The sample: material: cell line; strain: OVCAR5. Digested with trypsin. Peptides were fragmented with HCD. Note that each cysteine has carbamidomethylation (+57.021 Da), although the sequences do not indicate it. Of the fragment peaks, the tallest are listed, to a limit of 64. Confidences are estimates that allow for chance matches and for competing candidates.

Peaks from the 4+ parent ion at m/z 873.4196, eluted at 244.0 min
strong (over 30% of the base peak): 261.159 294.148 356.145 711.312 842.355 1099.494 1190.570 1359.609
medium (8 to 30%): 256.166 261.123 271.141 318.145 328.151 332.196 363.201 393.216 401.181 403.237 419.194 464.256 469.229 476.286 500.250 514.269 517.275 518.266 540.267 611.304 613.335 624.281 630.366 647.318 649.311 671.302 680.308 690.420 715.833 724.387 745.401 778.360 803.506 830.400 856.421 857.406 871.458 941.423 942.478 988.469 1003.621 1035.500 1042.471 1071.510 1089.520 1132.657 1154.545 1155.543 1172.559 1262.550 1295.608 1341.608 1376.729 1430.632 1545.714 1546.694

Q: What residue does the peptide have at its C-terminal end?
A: Lysine, symbol K.

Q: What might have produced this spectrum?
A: IFVGNVDGADTTPEELAALFAPYGTVMSCAVM(+15.99)K (confidence 99%)

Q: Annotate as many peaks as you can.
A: 256.17 = int. LAA, 261.12 = int. PY, 261.16 = b2, 271.14 = int. VGN, 294.15 = y2, 318.15 = int. PYG, 328.15 = int. TPE, 332.20 = int. ALF, 356.15 = int. PEE, 393.22 = y3, 403.24 = int. AALF, 419.19 = int. PYGT, 464.26 = y4, 469.23 = int. PEEL, 514.27 = b5-NH3, 540.27 = int. PEELA, 611.30 = int. PEELAA, 613.34 = b6-NH3, 624.28 = y5, 630.37 = b6, 647.32 = y6-CH4SO, 671.30 = y12-H2O 2+, 680.31 = y12 2+, 711.31 = y6, 715.83 = y13 2+, 778.36 = y7-CH4SO, 842.36 = y7, 856.42 = b9-NH3, 941.42 = y8, 988.47 = b10, 1035.50 = y10-CH4SO, 1042.47 = y9, 1071.51 = b11-H2O, 1089.52 = b11, 1099.49 = y10, 1172.56 = b12-H2O, 1190.57 = b12, 1262.55 = y11, 1295.61 = y12-CH4SO, 1341.61 = y12-H2O, 1359.61 = y12, 1430.63 = y13, 1545.71 = b15

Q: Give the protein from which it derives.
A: RNA-binding protein 14 (RBM14, Q96PK6), residues 3 to 35.